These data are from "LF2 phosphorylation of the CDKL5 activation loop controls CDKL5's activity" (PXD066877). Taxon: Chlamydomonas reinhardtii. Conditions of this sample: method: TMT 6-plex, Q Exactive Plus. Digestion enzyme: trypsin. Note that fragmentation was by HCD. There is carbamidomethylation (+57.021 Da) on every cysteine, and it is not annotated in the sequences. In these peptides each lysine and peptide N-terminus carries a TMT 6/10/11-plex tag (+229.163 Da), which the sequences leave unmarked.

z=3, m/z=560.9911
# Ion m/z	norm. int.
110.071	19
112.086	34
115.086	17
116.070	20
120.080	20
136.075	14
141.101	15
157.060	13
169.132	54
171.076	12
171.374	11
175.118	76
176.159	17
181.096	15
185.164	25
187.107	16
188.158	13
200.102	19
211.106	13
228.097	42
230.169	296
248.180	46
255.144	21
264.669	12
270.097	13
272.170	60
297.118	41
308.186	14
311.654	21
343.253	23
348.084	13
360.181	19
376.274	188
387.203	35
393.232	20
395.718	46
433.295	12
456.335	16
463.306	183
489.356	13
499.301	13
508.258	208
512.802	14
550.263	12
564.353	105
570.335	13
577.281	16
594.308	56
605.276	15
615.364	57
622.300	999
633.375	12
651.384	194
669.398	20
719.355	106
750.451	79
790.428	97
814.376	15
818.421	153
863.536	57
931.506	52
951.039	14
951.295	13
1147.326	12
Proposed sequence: YDNPVLVSTSK (high)
Modifications: only the fixed ones
Intensity explained: 73%
Backbone bonds with an ion: 10 of 10
Neutral mass: 1679.951 Da
Annotation:
ion	m/z
y1	376.274
y2	463.306
y3	564.353
y4	651.384
y5	750.451
y6	863.536
b1	393.232
b2	508.258
b3	622.300
b4	719.355
b5	818.421
b6	931.506
y4-18	633.375
b3-17	605.276
a3	594.308
a5	790.428
VS internal	187.107
Imm-Y	136.075
intact tag	230.169